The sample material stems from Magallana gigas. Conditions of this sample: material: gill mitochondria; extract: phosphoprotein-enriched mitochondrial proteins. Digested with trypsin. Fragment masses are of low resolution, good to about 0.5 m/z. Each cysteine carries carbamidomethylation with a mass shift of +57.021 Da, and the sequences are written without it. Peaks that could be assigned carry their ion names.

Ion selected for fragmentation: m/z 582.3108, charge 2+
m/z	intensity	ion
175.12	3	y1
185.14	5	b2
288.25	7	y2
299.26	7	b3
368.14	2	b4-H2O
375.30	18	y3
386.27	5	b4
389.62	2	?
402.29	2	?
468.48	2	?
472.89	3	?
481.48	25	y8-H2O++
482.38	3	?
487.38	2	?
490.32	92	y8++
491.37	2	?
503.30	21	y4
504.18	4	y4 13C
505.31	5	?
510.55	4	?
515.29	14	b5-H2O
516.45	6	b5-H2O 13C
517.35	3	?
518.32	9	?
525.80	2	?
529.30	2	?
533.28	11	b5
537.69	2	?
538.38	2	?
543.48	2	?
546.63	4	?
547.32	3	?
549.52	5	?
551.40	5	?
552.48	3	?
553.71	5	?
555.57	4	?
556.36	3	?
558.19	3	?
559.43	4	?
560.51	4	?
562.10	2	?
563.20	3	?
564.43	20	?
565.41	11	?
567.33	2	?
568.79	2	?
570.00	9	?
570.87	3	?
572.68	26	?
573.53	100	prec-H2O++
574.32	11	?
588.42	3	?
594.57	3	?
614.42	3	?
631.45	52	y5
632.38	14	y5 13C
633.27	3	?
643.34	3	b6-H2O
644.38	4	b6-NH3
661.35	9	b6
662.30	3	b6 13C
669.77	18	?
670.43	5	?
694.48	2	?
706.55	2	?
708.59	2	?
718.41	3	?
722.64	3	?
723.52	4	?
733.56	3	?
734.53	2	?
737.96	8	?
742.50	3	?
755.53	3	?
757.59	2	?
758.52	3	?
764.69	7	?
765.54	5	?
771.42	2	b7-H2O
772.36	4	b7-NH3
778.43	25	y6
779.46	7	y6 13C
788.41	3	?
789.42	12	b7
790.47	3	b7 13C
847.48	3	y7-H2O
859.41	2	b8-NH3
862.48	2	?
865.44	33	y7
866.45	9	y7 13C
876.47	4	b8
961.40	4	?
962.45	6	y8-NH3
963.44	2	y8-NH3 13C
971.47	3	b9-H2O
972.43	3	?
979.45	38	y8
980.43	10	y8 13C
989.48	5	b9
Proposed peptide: AINSFQQSLR (99%)
Chemical formula: C50H82N16O16 | Mass error: -2.1 ppm | Explained intensity: 67% | Bond coverage: 8 of 9 | Observed mass: 1162.607 Da